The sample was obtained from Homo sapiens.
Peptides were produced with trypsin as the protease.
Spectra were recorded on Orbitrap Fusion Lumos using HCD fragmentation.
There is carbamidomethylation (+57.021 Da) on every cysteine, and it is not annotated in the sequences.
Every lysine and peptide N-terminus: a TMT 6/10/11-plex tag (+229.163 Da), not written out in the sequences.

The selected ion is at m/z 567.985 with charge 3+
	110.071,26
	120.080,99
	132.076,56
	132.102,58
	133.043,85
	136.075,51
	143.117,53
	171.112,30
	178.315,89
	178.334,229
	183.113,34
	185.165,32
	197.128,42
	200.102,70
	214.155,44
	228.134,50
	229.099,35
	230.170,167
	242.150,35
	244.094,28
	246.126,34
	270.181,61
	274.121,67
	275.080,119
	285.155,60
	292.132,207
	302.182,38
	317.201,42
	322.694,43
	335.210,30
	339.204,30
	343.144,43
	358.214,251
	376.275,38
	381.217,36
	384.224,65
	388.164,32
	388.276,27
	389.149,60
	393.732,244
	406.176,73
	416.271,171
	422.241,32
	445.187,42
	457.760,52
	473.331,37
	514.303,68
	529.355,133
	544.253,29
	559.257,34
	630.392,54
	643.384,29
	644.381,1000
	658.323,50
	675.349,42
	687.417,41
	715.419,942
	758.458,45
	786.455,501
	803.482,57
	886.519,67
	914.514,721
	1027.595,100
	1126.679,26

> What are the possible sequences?
SVLDAAQIVGLNCL [99%]

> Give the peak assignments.
y1 (132.102) | y2 (292.132) | y3 (406.176) | y6 (675.349) | b1 (317.201) | b2 (416.271) | b3 (529.355) | b4 (644.381) | b5 (715.419) | b6 (786.455) | b7 (914.514) | b8 (1027.595) | y2-H2O (274.121) | y3-H2O (388.164) | y3-NH3 (389.149) | y5-NH3 (559.257) | y6-NH3 (658.323) | a2 (388.276) | a6 (758.458) | a7 (886.519) | int(GL-CO) (143.117) | int(GL) (171.112) | int(AQ) (200.102) | int(QI-CO) (214.155) | int(LN) (228.134) | int(QI) (242.150) | int(IVG) (270.181) | int(NC) (275.080) | int(GLN) (285.155) | int(AAQI) (384.224) | int(GLNC) (445.187) | immonium C(cam) (133.043) | intact tag (230.170)

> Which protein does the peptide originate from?
Heat shock protein 105 kDa (HSPH1, Q92598), residues 155 to 168.

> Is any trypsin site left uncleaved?
None present.

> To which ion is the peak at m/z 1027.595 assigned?
Peak at m/z 1027.595, assigned b8: the first 8 residues (SVLDAAQI), charge 1+.

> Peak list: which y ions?
y1, y2, y3 and y6.